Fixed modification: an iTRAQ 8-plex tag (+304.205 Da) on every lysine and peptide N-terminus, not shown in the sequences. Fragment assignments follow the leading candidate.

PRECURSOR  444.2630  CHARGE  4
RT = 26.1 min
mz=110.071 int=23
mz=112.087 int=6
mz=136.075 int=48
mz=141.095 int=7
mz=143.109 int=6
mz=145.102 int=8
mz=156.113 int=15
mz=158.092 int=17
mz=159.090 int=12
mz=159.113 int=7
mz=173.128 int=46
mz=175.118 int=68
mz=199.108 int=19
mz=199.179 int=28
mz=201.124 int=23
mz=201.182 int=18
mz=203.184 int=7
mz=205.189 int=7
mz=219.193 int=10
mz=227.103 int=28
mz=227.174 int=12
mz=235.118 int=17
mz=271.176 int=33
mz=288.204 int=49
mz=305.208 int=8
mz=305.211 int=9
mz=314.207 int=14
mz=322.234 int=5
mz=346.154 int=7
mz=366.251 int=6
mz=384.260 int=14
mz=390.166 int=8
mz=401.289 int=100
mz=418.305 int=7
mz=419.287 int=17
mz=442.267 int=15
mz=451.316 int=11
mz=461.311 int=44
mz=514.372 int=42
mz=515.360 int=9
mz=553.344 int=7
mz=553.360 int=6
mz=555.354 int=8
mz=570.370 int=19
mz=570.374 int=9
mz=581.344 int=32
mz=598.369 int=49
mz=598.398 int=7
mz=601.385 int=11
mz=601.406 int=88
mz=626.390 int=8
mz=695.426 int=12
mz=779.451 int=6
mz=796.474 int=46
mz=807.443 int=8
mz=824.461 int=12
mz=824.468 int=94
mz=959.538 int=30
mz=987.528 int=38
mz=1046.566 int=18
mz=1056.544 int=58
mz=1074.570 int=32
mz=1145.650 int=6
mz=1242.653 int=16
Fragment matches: 175.118 = y1 +R; 288.204 = y2 +L; 401.289 = y3 +L; 514.372 = y4 +L; 601.406 = y5 +S; 461.311 = b1 +R; 598.369 = b2 +H; 695.426 = b3 +P; 824.468 = b4 +E; 987.528 = b5 +Y; 1074.570 = b6 +S; 158.092 = y1-17; 271.176 = y2-17; 384.260 = y3-17; 581.344 = b2-17; 807.443 = b4-17; 1056.544 = b6-18; 1242.653 = b8-18; 570.374 = a2; 796.474 = a4; 959.538 = a5; 1046.566 = a6; 173.128 = int. SL-28; 199.108 = int. PE-28; 199.179 = int. LL-28; 201.124 = int. SL; 227.103 = int. PE; 227.174 = int. LL; 235.118 = int. HP; 314.207 = int. SLL; 390.166 = int. PEY; 110.071 = imm(H); 112.087 = imm(R-17); 136.075 = imm(Y); 305.211 = intact tag
ID: RHPEYSVSLLLR
Confidence: 99%
Formula: C73[13C]7H132N23[15N]O21 | Theoretical neutral mass: 1773.0204 Da | Intensity explained: 81% | Bond coverage: 11 of 11 | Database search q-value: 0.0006 | Protein's organism: Felis catus | Neutral mass: 1773.023 Da | Stretches of unproven order: none

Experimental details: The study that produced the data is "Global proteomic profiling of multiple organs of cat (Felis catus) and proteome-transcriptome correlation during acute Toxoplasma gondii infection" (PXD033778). The sample comes from Felis catus. Sample conditions: time: 7 days post-infection. Proteolysis was carried out with trypsin. Tandem mass spectra were obtained on TripleTOF 5600.